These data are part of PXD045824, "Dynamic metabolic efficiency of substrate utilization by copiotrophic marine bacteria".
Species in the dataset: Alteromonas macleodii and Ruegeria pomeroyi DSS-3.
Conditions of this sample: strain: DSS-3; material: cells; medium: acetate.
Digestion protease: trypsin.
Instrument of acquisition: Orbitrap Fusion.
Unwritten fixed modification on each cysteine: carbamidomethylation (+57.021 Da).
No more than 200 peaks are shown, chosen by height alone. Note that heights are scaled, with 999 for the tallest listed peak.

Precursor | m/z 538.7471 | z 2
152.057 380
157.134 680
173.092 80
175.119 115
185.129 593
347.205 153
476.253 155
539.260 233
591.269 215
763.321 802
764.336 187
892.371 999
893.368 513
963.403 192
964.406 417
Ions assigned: 175.119 [y1 +R], 347.205 [y3 +TA], 476.253 [y4 +E], 591.269 [y5 +D], 763.321 [y7 +GD], 892.371 [y8 +E], 963.403 [y9 +A], 185.129 [b2 +LA], 157.134 [a2], 173.092 [int(TA)], 893.368 [y8 isotope]
Proposed peptides:
  LAEGDDETAR	99%
Modifications: none
Molecular formula: C42H69N13O20
Mass error: +1.4 ppm
Explained intensity: 79%
Protein match: HemY domain protein (SPO3851, Q5LLS0)
Protein's organism: Ruegeria pomeroyi
Measured neutral mass: 1075.480 Da